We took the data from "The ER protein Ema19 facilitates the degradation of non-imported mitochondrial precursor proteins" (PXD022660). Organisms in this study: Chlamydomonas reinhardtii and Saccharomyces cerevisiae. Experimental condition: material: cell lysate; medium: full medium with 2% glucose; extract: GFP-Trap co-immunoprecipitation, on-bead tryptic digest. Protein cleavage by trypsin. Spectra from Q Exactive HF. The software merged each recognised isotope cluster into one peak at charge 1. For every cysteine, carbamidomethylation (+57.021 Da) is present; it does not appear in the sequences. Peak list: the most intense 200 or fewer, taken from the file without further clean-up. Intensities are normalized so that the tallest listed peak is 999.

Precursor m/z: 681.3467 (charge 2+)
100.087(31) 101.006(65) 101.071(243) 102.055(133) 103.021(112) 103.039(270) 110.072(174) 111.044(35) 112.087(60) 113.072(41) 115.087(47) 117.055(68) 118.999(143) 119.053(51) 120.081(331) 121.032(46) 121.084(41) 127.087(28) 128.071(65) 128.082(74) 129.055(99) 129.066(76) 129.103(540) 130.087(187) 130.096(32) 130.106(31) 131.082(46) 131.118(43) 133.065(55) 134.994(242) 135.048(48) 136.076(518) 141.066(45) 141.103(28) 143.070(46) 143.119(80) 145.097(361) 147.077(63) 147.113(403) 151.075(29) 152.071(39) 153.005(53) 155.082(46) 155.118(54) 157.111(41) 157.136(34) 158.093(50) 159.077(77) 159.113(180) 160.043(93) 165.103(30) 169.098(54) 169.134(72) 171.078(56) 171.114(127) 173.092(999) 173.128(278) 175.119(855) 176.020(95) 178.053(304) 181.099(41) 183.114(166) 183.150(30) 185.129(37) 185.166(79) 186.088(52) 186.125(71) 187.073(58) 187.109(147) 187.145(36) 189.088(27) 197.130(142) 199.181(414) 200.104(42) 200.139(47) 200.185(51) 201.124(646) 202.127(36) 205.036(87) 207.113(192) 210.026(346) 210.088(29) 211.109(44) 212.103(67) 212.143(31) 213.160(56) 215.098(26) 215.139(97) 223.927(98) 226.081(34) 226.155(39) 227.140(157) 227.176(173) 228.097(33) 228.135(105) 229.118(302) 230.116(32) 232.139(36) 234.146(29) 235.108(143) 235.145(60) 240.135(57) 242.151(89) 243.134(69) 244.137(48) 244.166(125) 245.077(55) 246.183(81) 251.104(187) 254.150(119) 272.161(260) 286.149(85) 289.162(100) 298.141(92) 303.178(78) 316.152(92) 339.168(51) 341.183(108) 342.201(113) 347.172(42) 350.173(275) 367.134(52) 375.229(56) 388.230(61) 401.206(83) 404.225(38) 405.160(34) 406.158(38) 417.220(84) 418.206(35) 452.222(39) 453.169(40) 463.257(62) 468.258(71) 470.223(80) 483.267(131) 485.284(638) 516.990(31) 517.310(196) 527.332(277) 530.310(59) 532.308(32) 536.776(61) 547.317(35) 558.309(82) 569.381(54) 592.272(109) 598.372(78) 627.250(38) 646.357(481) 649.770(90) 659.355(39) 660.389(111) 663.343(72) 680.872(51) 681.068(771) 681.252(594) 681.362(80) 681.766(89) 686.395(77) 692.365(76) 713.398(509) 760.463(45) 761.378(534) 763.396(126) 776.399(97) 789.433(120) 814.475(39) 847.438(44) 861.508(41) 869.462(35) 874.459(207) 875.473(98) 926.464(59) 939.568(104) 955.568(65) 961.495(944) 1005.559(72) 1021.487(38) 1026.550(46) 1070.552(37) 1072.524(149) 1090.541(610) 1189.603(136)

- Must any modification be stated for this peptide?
  None.

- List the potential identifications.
  TAVESIDETLQR
Est. probability: 99%
Other candidates: n/a

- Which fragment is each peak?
  101.071,imm(Q)
102.055,imm(E)
112.087,imm(R-NH3)
145.097,a2
155.082,b2-H2O
157.111,y1-H2O
158.093,y1-NH3
173.092,b2
175.119,y1
244.166,a3
254.150,b3-H2O
272.161,b3
286.149,y2-NH3
298.141,internal VES-H2O
303.178,y2
316.152,internal VES
401.206,b4
470.223,b5-H2O
517.310,y4
646.357,y5
761.378,y6
874.459,y7
961.495,y8
1072.524,y9-H2O
1090.541,y9
1189.603,y10

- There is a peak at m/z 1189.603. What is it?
  m/z 1189.603 is due to y10, that is, the last 10 residues (VESIDETLQR), charge 1+.